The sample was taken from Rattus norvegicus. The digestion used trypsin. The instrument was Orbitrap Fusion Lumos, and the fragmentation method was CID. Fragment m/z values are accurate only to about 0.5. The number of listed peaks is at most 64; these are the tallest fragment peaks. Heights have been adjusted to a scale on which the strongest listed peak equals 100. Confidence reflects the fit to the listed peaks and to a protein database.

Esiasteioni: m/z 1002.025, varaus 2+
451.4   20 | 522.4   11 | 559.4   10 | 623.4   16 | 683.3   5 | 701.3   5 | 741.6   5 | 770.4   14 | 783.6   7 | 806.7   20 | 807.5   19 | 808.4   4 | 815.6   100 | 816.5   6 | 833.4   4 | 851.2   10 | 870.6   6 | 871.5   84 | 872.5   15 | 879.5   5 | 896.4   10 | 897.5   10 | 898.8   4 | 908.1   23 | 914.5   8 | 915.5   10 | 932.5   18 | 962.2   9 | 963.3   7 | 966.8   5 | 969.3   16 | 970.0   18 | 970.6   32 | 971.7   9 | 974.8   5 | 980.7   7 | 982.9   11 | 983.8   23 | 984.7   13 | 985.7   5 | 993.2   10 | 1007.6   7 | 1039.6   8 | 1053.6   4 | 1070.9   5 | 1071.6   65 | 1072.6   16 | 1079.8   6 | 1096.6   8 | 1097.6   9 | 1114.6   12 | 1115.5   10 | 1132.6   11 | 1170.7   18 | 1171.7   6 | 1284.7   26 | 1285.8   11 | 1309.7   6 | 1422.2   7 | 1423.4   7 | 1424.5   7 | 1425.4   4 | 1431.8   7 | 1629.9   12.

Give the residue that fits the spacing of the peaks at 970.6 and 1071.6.
The match is threonine (T): gap 101.0, residue mass 101.0.

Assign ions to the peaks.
{"451.4": "y1 +K(tmtpro)", "522.4": "y2 +A", "623.4": "y3 +T", "770.4": "y4 +M(ox)", "871.5": "y5 +T", "970.6": "y6 +V", "1071.6": "y7 +T", "1170.7": "y8 +V", "1284.7": "y9 +N", "1431.8": "y10 +F", "1629.9": "y12 +PT", "815.6": "y12(2+)", "851.2": "y13(2+) +A", "879.5": "y14(2+) +G", "908.1": "y15(2+) +G", "833.4": "b9", "932.5": "b10 +V", "1132.6": "b12 +TV", "1053.6": "y7-18", "806.7": "y12-18(2+)", "870.6": "y14-18(2+)", "701.3": "b8-18", "914.5": "b10-18", "915.5": "b10-17", "1114.6": "b12-18", "993.2": "prec-18(2+)", "872.5": "y5 13C", "971.7": "y6 13C", "1072.6": "y7 13C", "1171.7": "y8 13C", "1285.8": "y9 13C"}

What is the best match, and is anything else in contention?
STGGAPTFNVTVTM(ox)TAK(tmtpro) (prob. 99%)